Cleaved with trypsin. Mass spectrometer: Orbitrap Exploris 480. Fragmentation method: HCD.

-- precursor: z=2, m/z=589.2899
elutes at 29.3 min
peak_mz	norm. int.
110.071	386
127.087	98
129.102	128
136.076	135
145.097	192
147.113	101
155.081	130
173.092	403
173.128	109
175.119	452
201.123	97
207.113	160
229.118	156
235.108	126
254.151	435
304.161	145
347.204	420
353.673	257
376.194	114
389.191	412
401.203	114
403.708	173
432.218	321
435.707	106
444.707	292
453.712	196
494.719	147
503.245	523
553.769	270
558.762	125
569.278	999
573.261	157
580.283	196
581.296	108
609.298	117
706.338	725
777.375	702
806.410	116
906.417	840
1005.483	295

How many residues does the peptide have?
Residue count: 10.

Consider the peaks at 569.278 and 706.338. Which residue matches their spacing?
The gap amounts to 137.060; the matching residue is histidine (H) at residue mass 137.059.

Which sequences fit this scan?
ATVEAHHQER [99%]

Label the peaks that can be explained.
imm H = 110.07, a2 = 145.10, b2-H2O = 155.08, b2 = 173.09, internal TV-CO = 173.13, y1 = 175.12, internal TV = 201.12, internal VE = 229.12, b3-H2O = 254.15, y2 = 304.16, y5++ = 353.67, y6++ = 389.19, b4 = 401.20, y3 = 432.22, y7-H2O++ = 444.71, y7++ = 453.71, y8++ = 503.25, y9++ = 553.77, y4 = 569.28, precursor-H2O++ = 580.28, b6 = 609.30, y5 = 706.34, y6 = 777.38, y7 = 906.42, y8 = 1005.48

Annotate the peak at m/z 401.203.
Ion: b4. m/z: 401.203. Corresponds to the first 4 residues (ATVE), charge 1+.

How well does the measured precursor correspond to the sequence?
m/z calculated: 589.2891. Resulting error: +1.4 ppm.

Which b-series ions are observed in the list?
b2, b4 and b6.